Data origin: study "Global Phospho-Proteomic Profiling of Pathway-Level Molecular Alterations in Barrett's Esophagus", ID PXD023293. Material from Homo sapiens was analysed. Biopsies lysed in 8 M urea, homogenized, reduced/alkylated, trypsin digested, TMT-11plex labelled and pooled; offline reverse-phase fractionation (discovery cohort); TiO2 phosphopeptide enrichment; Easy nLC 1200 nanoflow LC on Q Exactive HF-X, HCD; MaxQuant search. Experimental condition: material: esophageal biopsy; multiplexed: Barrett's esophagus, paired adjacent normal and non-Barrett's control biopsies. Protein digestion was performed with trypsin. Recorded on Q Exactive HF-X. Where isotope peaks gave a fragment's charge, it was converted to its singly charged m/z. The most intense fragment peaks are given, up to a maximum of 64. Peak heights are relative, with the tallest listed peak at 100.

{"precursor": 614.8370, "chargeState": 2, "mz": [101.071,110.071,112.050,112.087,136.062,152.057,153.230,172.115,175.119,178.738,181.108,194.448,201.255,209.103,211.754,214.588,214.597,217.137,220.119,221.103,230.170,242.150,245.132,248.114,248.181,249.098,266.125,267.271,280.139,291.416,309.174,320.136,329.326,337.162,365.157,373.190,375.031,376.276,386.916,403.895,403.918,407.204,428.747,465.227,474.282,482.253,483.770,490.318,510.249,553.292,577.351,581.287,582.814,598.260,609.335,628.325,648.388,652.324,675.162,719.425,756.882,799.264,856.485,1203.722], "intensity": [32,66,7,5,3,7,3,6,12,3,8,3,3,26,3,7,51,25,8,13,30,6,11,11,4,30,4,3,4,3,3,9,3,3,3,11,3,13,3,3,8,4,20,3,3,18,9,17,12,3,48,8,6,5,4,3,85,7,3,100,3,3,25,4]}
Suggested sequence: MLQHAASNK[TMT6plex]
Match probability: 99%
PTMs: a TMT 6/10/11-plex tag on K9 | Precursor mass error: -0.2 ppm | Share of listed intensity explained: 69% | Cleavages seen: 7 of 8 | From protein: Ras GTPase-activating-like protein IQGAP1 (IQGAP1, P46940) | Organism: Homo sapiens | Observed mass: 1227.659 Da | Order not fixed by the main ion series: M1-L2
Fragment ions:
* 101.071 = Imm-Q
* 110.071 = Imm-H
* 181.108 = int. HA-28
* 209.103 = int. HA
* 217.137 = a2
* 230.170 = whole tag
* 242.150 = int. LQ
* 245.132 = b2
* 266.125 = int. QH
* 280.139 = int. HAA
* 337.162 = int. QHA
* 373.190 = b3
* 376.276 = y1
* 428.747 = y6(2+)
* 482.253 = a4
* 483.770 = y7-18(2+)
* 490.318 = y2
* 510.249 = b4
* 553.292 = a5
* 577.351 = y3
* 581.287 = b5
* 648.388 = y4
* 652.324 = b6
* 719.425 = y5
* 856.485 = y6